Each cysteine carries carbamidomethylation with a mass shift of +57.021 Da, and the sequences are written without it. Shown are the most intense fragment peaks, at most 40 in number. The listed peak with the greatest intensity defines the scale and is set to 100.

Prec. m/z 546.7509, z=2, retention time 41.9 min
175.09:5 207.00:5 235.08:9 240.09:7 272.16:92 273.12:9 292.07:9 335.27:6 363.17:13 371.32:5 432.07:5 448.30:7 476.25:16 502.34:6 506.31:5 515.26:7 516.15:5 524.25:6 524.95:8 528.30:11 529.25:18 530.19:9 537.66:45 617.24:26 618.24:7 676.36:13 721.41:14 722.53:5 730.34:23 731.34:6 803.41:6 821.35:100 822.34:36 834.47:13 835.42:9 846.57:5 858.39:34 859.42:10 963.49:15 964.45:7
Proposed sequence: YAGAIDDDPR 99%
Modifications: none; Monoisotopic mass: 1091.4884 Da; Matched intensity: 73%; Bond coverage: 7 of 9; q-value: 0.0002; Species: Myxococcus xanthus; Observed mass: 1091.487 Da
Fragment ions: 175.09 -> y1 | 207.00 -> a2 | 235.08 -> b2 | 272.16 -> y2 | 292.07 -> b3 | 335.27 -> a4 | 363.17 -> b4 | 448.30 -> a5 | 476.25 -> b5 | 502.34 -> y4 | 537.66 -> precursor-H2O^2+ | 617.24 -> y5 | 618.24 -> y5 isotope | 730.34 -> y6 | 731.34 -> y6 isotope | 803.41 -> b8-H2O | 821.35 -> b8 | 822.34 -> b8 isotope | 858.39 -> y8 | 859.42 -> y8 isotope

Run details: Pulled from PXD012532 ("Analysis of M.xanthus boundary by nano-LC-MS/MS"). Taxonomy: Myxococcus xanthus DK 1622. Conditions of this sample: strain: DK1622; material: colony cells from interaction zone; medium: CTT agar (1.5%); pairing: wild type with wild type (non-boundary); genotype: wild type. Proteins were proteolysed with trypsin. The fragmentation method was CID, and the measurements were made on LTQ Orbitrap Velos. Fragment tolerance: 0.5 m/z.